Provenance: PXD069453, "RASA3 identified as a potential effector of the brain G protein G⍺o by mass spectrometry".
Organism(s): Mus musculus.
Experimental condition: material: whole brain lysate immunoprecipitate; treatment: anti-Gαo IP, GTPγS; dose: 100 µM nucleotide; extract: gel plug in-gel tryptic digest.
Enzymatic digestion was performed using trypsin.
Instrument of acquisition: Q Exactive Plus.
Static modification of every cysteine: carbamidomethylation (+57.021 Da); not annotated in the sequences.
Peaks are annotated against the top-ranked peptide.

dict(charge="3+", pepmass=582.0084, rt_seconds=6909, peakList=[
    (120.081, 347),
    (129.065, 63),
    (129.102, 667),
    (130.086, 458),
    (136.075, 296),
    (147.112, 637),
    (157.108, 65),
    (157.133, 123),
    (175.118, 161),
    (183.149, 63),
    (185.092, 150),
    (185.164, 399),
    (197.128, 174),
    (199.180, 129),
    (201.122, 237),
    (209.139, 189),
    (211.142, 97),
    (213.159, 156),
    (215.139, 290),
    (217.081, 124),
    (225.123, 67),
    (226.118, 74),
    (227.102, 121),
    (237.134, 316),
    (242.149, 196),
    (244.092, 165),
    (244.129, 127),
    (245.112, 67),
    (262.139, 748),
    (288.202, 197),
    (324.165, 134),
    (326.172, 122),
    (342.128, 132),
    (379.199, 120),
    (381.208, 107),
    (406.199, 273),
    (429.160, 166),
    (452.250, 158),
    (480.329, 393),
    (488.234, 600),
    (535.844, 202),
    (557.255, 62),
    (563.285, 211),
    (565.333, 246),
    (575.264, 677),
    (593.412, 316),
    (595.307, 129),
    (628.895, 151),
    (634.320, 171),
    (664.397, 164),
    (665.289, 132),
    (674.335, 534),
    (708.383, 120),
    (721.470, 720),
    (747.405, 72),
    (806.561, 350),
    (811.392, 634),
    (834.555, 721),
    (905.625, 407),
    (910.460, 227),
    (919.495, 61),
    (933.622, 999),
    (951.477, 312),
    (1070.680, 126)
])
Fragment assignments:
147.112	y1 +K
262.139	y2 +D
488.234	y4 +PE
575.264	y5 +S
674.335	y6 +V
811.392	y7 +H
406.199	y7 2+
910.460	y8 +V
480.329	b4
593.412	b5 +L
721.470	b6 +Q
834.555	b7 +L
933.622	b8 +V
1070.680	b9 +H
535.844	b9 2+
628.895	b11 2+ +VS
129.102	y1-H2O
130.086	y1-NH3
244.129	y2-H2O
245.112	y2-NH3
557.255	y5-H2O
237.134	b2-NH3
175.118	b3-H2O 2+
288.202	b5-H2O 2+
806.561	a7
905.625	a8
183.149	int PL-CO
185.092	int SP
185.164	int LV-CO
211.142	int PL
213.159	int LV
227.102	int PE
242.149	int LQ
324.165	int HVS
342.128	int PED
429.160	int SPED
Suggested sequence: RPLILQLVHVSPEDK [99%]
Formula: C79H134N22O22
Bonds covered: 10 of 14
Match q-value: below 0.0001
From protein: Dynamin-1-like protein (Dnm1l, Q8K1M6)
Residues: 61-75
Taxon: Mus musculus
Neutral mass: 1743.003 Da